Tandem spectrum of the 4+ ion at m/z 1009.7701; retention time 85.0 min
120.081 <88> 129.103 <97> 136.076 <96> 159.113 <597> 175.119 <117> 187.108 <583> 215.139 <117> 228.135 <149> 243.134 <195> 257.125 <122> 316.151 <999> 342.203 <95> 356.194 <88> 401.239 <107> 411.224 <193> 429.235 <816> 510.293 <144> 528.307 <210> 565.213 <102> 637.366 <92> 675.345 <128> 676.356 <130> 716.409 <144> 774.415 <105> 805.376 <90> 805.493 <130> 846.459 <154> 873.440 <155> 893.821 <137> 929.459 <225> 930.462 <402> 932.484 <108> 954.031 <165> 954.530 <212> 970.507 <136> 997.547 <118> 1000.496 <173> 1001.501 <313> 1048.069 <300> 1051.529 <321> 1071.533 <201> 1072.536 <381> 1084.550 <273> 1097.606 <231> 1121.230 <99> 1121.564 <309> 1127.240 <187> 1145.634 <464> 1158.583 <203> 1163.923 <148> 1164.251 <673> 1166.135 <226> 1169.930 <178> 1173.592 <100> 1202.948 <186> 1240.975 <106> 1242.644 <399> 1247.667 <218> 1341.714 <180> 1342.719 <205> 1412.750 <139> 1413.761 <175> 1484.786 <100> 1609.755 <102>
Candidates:
1. SVELVQQVDEDDAIYHVTSPALGGHTKPQDFVILASR picked at isotope +1 | 0.90
Formula: C178H280N48O59
Monoisotopic mass: 4034.0385 Da
Cleavages seen: 17 of 36
Protein: Acyl-coenzyme A thioesterase 11 (ACOT11, Q8WXI4)
Location: 458-494
Protein's organism: Homo sapiens
Measured neutral mass: 4035.051 Da (M+1 peak)
Peaks accounted for: F immonium at 120.081; Y immonium at 136.076; a2 at 159.113; y1 at 175.119; b2 at 187.108; internal-EL-CO at 215.139; internal-VQ at 228.135; internal-EL at 243.134; internal-QQ at 257.125; b3 at 316.151; internal-VEL at 342.203; internal-VQQ at 356.194; a4 at 401.239; b4-H2O at 411.224; b4 at 429.235; b5-H2O at 510.293; b5 at 528.307; y11(2+) at 637.366; y7 at 805.493; y18(2+) at 954.031; y18(2+) isotope at 954.530; y19(2+) at 997.547; y20(2+) at 1048.069; y29(3+) at 1051.529; y30(3+) at 1084.550; y21(2+) at 1097.606; y31(3+) at 1127.240; y10 at 1145.634; y22(2+) at 1166.135; y32(3+) at 1169.930; y33(3+) at 1202.948; y23(2+) at 1247.667

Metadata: Organism(s): Homo sapiens. The sample: material: bladder tissue; method: LC-MS/MS, Q Exactive HF. The protein sample was treated with trypsin for digestion. These are HCD spectra.